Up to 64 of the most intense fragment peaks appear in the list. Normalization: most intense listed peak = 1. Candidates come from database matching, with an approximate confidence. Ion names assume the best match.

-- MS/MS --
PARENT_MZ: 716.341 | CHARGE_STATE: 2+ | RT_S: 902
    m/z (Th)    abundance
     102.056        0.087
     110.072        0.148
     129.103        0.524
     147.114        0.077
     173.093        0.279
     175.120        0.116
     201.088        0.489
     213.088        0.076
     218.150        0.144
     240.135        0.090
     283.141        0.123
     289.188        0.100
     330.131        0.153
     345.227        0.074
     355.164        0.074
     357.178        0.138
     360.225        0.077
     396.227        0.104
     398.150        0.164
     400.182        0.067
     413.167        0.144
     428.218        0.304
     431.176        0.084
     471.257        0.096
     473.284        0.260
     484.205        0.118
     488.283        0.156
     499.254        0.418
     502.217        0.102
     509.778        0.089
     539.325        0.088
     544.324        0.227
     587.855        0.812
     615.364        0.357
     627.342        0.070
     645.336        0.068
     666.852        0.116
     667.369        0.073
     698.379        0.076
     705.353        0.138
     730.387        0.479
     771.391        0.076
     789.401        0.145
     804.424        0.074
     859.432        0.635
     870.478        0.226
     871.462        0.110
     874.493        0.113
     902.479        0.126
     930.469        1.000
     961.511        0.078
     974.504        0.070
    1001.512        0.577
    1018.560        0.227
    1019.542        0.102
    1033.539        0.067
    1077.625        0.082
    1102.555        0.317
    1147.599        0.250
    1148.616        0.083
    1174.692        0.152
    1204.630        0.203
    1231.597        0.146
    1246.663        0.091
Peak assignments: 102.056: immonium E | 173.093: a2 | 175.120: y1 | 201.088: b2 | 330.131: b3 | 345.227: y3 | 413.167: b4-H2O | 431.176: b4 | 473.284: y5 | 484.205: b5-H2O | 502.217: b5 | 544.324: y6 | 615.364: y7 | 730.387: y8 | 859.432: y9 | 930.469: y10 | 1001.512: y11 | 1102.555: y12 | 1231.597: y13
What it could be:
* AEETAAEDAAGAGLR (near certain)
Mods: none | Matched intensity: 46% | Backbone bonds with an ion: 11 of 14 | Protein match: Uncharacterized protein (DEACI_0249, A0A8S0Y099)
Likely also present: VTKEETTIVEGSGQTAEIKK, 3+, precursor 716.72. Ions: 147.114: y1 | 789.401: b7 | 1018.560: y10 | 1147.599: y11 | 1246.663: y12

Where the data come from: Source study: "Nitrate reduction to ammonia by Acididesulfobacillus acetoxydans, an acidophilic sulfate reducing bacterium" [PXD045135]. The origin of the sample is Acididesulfobacillus acetoxydans. The sample: strain: DSM 29876; material: cells; medium: anoxic basal medium with glycerol and yeast extract; time: mid-exponential phase; treatment: nitrate as electron acceptor (20 mM nitrate). Proteolysis was carried out with trypsin. Acquired on Orbitrap Exploris 480 with HCD.